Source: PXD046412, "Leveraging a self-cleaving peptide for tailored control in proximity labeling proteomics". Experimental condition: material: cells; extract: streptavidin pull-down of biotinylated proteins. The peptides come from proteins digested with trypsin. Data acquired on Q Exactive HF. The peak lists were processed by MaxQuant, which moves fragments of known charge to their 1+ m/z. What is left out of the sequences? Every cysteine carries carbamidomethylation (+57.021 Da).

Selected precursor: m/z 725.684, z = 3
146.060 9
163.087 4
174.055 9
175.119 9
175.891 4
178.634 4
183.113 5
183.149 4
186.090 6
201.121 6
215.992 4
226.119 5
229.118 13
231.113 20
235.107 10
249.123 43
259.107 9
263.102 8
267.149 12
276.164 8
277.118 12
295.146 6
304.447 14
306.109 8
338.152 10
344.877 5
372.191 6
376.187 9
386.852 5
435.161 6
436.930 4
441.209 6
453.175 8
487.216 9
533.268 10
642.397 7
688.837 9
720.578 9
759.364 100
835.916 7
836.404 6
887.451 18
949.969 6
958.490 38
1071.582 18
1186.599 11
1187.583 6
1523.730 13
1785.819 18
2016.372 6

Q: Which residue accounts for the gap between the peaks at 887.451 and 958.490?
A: Gap of 71.039 observed, consistent with residue mass 71.037 for alanine (A).

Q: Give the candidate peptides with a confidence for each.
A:
1) EFLDFFW[Trp->Kynurenin]DIAKPEQETR (prob. 90%)

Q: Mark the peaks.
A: 175.119 [y1], 201.121 [int(LD-CO)], 229.118 [int(LD)], 235.107 [int(DF-CO)], 249.123 [a2], 259.107 [b2-H2O], 263.102 [int(DF)], 276.164 [y2], 277.118 [b2], 306.109 [int(W[Trp->Kynurenin]D)], 338.152 [int(FW[Trp->Kynurenin])], 372.191 [b3-H2O], 376.187 [int(FLD)], 453.175 [int(FW[Trp->Kynurenin]D)], 487.216 [b4-H2O], 533.268 [y4], 688.837 [y11^2], 759.364 [y6], 835.916 [y13^2], 887.451 [y7], 949.969 [y15^2], 958.490 [y8], 1071.582 [y9], 1186.599 [y10], 1523.730 [y12], 1785.819 [y14]

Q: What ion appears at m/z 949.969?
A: m/z 949.969 is identified as y15^2, representing the last 15 residues (LDFFWDIAKPEQETR), charge 2+.